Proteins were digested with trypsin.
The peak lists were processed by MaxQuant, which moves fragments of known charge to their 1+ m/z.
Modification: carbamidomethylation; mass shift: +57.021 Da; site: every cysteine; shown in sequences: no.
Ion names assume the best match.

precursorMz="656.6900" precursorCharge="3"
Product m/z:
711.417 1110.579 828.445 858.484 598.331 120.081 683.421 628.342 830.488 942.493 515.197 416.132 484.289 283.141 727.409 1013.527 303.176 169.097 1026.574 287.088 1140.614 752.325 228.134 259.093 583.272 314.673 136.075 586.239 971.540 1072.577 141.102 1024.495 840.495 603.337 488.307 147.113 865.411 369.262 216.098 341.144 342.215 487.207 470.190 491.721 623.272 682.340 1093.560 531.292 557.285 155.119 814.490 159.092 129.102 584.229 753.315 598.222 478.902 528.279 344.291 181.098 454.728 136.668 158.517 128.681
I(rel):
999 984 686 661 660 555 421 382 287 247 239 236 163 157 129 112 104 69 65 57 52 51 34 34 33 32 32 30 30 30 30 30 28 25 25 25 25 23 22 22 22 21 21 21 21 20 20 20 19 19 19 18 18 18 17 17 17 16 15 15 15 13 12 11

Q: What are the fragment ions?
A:
m/z 147.113: y1
m/z 488.307: y4
m/z 603.337: y5
m/z 828.445: y7
m/z 942.493: y8
m/z 1013.527: y9
m/z 1110.579: y10
m/z 369.262: b3
m/z 484.289: b4
m/z 598.331: b5
m/z 711.417: b6
m/z 858.484: b7
m/z 1026.574: b9
m/z 1140.614: b10
m/z 129.102: y1-18
m/z 1093.560: y10-17
m/z 683.421: a6
m/z 830.488: a7
m/z 141.102: int. PA-28
m/z 169.097: int. PA
m/z 228.134: int. NI
m/z 283.141: int. PAN
m/z 341.144: int. PQD
m/z 470.190: int. PQDE
m/z 583.272: int. PQDEL
m/z 682.340: int. PQDELV
m/z 120.081: F immonium

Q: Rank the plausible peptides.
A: RLVDNIFPANPQDELVK
P(correct): 99%
Lower-ranked matches: none in contention

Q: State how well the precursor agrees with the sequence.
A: The theoretical value, m/z 656.6898, yields a relative error of +0.3 ppm.